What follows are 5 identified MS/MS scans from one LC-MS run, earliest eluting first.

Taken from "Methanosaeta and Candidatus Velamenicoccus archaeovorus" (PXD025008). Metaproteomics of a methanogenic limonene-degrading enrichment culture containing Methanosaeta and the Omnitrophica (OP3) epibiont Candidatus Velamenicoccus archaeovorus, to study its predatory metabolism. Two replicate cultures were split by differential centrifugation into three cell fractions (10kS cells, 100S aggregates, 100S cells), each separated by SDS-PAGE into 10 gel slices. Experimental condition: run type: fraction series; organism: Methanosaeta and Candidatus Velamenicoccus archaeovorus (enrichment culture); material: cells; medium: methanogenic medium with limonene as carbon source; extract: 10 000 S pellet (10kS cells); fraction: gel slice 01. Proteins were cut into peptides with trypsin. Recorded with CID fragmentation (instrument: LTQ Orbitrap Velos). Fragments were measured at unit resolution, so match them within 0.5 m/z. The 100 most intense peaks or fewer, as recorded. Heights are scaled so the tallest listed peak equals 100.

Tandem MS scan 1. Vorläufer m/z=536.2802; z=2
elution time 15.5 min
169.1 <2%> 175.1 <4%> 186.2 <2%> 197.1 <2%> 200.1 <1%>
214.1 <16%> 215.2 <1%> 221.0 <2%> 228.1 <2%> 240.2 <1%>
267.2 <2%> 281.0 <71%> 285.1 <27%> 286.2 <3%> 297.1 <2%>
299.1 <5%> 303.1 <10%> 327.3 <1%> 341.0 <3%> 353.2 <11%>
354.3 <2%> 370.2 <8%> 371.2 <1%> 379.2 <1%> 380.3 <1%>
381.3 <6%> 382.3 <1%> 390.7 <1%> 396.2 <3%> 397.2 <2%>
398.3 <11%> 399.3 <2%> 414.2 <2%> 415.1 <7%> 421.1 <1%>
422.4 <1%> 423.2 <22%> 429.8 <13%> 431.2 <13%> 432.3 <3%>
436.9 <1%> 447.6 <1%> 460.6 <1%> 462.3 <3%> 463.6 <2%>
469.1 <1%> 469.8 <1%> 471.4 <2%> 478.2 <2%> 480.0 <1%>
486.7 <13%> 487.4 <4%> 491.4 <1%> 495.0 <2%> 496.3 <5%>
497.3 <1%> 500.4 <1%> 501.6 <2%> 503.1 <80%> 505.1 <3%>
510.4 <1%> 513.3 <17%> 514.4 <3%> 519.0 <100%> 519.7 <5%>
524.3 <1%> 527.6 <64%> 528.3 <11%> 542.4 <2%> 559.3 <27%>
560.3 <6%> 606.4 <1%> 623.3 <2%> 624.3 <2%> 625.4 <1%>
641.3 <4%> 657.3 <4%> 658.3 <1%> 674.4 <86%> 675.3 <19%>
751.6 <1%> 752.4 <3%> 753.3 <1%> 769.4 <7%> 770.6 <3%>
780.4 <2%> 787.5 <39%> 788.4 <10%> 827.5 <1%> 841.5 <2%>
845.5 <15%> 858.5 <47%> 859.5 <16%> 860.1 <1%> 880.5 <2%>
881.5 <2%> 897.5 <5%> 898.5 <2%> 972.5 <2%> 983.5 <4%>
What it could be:
#1 VNALDQQQR: near certain
Elemental formula: C43H74N16O16 | Share of listed intensity explained: 55%
Explained peaks: 674.4 [y5], 527.6 [precursor-H2O 2+], 858.5 [y7], 787.5 [y6], 285.1 [b3], 559.3 [y4], 675.3 [y5 isotope], 513.3 [b5], 859.5 [y7 isotope], 214.1 [b2], 486.7 [y8 2+], 431.2 [y3], 429.8 [y7 2+], 398.3 [b4], 303.1 [y2], 788.4 [y6 isotope], 370.2 [a4], 560.3 [y4 isotope], 381.3 [b4-NH3], 496.3 [b5-NH3], 897.5 [b8], 641.3 [b6], 657.3 [y5-NH3], 175.1 [y1], 514.4 [b5 isotope], 752.4 [b7-NH3], 432.3 [y3 isotope], 197.1 [b2-NH3], 624.3 [b6-NH3], 414.2 [y3-NH3], 898.5 [b8 isotope], 841.5 [y7-NH3], 880.5 [b8-NH3], 881.5 [b8-NH3 isotope], 399.3 [b4 isotope], 382.3 [b4-NH3 isotope], 625.4 [b6-NH3 isotope], 658.3 [y5-NH3 isotope], 753.3 [b7-NH3 isotope], 497.3 [b5-NH3 isotope]

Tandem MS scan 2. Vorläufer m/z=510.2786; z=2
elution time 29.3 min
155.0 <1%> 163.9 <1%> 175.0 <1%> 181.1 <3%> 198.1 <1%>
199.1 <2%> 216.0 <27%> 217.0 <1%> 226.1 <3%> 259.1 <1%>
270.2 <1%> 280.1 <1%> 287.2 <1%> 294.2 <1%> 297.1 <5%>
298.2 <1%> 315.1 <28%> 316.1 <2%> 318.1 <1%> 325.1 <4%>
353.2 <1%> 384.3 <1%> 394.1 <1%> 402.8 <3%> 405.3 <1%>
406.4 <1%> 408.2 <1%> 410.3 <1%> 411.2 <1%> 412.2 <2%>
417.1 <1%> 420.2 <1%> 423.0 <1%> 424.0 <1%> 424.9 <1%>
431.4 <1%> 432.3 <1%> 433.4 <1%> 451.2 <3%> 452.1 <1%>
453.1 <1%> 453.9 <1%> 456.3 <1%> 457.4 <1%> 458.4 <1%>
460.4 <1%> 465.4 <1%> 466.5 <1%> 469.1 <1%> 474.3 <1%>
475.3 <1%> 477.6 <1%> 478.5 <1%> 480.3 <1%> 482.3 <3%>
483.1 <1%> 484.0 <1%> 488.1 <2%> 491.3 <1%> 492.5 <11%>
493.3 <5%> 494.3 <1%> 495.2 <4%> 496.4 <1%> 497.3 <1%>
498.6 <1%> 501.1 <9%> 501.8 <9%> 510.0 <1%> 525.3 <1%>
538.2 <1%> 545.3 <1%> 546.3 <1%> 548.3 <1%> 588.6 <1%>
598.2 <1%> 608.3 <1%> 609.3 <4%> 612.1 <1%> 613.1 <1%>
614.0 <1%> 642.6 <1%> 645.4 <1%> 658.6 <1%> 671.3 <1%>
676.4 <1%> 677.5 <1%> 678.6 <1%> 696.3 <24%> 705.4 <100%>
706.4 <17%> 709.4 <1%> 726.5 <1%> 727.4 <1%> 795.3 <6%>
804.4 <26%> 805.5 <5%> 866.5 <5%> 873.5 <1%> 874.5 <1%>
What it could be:
#1 SQVPISNFK: near certain
Elemental formula: C46H74N12O14 | Share of listed intensity explained: 62%
Explained peaks: 705.4 [y6], 315.1 [b3], 216.0 [b2], 804.4 [y7], 706.4 [y6 isotope], 501.1 [precursor-H2O 2+], 805.5 [y7 isotope], 297.1 [b3-H2O], 495.2 [y4], 402.8 [y7 2+], 199.1 [b2-NH3]

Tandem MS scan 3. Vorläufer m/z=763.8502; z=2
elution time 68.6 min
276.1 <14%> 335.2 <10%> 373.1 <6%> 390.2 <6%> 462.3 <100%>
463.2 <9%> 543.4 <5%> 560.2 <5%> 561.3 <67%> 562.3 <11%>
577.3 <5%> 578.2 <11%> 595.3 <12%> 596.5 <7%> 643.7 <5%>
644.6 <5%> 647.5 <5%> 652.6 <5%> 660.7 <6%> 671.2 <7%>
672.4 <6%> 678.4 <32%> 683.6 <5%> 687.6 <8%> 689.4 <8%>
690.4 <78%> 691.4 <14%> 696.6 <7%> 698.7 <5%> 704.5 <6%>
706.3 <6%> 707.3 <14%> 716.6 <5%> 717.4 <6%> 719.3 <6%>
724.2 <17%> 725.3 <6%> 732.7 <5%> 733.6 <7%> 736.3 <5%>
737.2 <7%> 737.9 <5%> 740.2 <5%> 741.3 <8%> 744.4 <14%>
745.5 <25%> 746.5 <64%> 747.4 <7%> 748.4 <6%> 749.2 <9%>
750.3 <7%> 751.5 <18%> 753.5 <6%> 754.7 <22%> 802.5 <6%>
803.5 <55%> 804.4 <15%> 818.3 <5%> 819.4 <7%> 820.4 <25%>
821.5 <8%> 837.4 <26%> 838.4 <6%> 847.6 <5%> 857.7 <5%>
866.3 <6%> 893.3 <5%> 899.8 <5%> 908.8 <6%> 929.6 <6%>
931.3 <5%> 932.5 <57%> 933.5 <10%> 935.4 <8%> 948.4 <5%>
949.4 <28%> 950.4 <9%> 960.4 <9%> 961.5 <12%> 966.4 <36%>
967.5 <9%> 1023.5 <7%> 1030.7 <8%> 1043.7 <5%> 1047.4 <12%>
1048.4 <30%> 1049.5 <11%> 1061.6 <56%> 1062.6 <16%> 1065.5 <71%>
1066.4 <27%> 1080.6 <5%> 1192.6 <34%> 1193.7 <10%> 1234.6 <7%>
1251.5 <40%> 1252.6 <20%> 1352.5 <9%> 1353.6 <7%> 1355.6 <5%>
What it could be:
#1 GNYMEELEVWTR: near certain
Elemental formula: C67H99N17O22S | Share of listed intensity explained: 70%
Explained peaks: 462.3 [y3], 690.4 [y5], 1065.5 [b9], 561.3 [y4], 932.5 [y7], 1061.6 [y8], 803.5 [y6], 1251.5 [b10], 966.4 [b8], 1192.6 [y9], 678.4 [y10 2+], 1048.4 [b9-NH3], 949.4 [b8-NH3], 1066.4 [b9 isotope], 837.4 [b7], 820.4 [b7-NH3], 1252.6 [b10 isotope], 724.2 [b6], 1062.6 [y8 isotope], 804.4 [y6 isotope], 707.3 [b6-NH3], 276.1 [y2], 691.4 [y5 isotope], 595.3 [b5], 1047.4 [b9-H2O], 562.3 [y4 isotope], 1049.5 [b9-NH3 isotope], 578.2 [b5-NH3], 1193.7 [y9 isotope], 335.2 [b3], 933.5 [y7 isotope], 950.4 [b8-NH3 isotope], 967.5 [b8 isotope], 1352.5 [b11], 463.2 [y3 isotope], 821.5 [b7-NH3 isotope], 1234.6 [b10-NH3], 819.4 [b7-H2O], 1353.6 [b11 isotope], 706.3 [b6-H2O], 838.4 [b7 isotope], 725.3 [b6 isotope], 577.3 [b5-H2O], 948.4 [b8-H2O], 543.4 [y4-H2O], 1355.6 [y10]

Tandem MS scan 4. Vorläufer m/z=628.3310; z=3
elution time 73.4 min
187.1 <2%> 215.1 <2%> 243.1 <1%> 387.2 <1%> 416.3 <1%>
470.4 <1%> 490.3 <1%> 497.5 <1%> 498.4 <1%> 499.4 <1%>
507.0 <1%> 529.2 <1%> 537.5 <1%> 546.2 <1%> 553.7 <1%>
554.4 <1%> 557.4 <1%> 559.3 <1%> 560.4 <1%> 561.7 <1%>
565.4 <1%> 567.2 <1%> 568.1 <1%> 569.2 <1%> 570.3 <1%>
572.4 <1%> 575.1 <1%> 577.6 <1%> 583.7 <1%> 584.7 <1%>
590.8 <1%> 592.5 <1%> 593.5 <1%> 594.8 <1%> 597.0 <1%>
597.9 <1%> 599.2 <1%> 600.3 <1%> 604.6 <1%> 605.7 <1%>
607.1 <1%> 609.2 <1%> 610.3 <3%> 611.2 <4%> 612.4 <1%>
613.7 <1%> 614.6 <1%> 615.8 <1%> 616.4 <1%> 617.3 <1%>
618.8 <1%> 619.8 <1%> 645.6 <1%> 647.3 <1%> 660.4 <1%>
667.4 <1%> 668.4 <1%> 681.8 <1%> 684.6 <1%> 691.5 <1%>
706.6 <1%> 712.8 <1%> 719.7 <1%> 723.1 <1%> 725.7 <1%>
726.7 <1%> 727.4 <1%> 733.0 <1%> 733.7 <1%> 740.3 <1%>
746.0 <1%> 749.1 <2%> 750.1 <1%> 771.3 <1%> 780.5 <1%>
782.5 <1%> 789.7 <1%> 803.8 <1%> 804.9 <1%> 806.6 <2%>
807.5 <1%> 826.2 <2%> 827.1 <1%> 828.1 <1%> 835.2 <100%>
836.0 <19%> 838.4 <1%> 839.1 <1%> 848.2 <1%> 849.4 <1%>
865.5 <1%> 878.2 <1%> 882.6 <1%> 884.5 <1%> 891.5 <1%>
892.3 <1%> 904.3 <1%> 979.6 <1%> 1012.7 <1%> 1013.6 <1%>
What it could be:
#1 TIGDEFIKVFEEEAKK: very likely
Elemental formula: C86H135N19O28 | Share of listed intensity explained: 62%
Explained peaks: 835.2 [y14 2+], 611.2 [y10 2+], 187.1 [a2], 749.1 [y12 2+], 806.6 [y13 2+], 215.1 [b2]

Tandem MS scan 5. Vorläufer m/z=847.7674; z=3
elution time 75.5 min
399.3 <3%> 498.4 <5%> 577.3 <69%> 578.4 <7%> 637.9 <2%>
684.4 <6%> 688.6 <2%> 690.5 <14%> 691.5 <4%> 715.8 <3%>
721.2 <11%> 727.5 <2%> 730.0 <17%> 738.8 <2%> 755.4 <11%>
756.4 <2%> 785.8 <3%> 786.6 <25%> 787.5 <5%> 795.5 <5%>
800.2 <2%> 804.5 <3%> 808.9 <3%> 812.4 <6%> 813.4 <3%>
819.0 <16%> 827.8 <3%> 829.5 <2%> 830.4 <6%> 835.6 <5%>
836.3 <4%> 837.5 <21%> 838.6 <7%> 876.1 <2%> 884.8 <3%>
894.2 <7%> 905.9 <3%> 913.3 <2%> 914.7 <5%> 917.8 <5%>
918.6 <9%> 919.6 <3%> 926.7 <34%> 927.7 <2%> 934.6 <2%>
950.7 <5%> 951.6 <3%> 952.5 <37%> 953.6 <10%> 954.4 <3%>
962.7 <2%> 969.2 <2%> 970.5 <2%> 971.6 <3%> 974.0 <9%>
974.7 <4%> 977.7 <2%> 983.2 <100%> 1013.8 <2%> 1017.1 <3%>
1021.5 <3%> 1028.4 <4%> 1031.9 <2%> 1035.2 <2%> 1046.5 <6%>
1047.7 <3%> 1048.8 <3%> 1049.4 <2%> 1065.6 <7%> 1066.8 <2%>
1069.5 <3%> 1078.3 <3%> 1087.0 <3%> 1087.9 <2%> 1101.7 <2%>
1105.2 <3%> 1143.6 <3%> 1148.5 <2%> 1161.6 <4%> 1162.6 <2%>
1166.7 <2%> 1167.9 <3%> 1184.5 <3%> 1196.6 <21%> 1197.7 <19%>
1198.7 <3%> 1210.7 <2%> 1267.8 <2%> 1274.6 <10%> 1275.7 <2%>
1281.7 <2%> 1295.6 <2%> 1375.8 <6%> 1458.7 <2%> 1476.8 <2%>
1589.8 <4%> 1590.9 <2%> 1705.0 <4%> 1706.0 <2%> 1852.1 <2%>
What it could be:
#1 AALLEDAAYQDITTLDFIPFSAR: near certain
Elemental formula: C116H177N27O37 | Share of listed intensity explained: 67%
Explained peaks: 983.2 [b18 2+], 577.3 [y5], 952.5 [y8], 926.7 [b17 2+], 786.6 [b15-H2O 2+], 837.5 [y7], 730.0 [b14-H2O 2+], 690.5 [y6], 755.4 [b8], 953.6 [y8 isotope], 1274.6 [b12], 918.6 [b9], 974.0 [b18-H2O 2+], 894.2 [y15 2+], 578.4 [y5 isotope], 838.6 [y7 isotope], 1065.6 [y9], 684.4 [b7], 1046.5 [b10], 1375.8 [b13], 498.4 [b5], 795.5 [b15 2+], 691.5 [y6 isotope], 1705.0 [b16], 1589.8 [b15], 1161.6 [b11], 919.6 [b9 isotope], 1087.0 [y19 2+], 1105.2 [b20 2+], 1706.0 [b16 isotope], 1166.7 [y10], 1162.6 [b11 isotope], 1275.7 [b12 isotope], 1590.9 [b15 isotope], 1066.8 [y9 isotope], 1476.8 [b14], 756.4 [b8 isotope], 1852.1 [b17], 1267.8 [y11]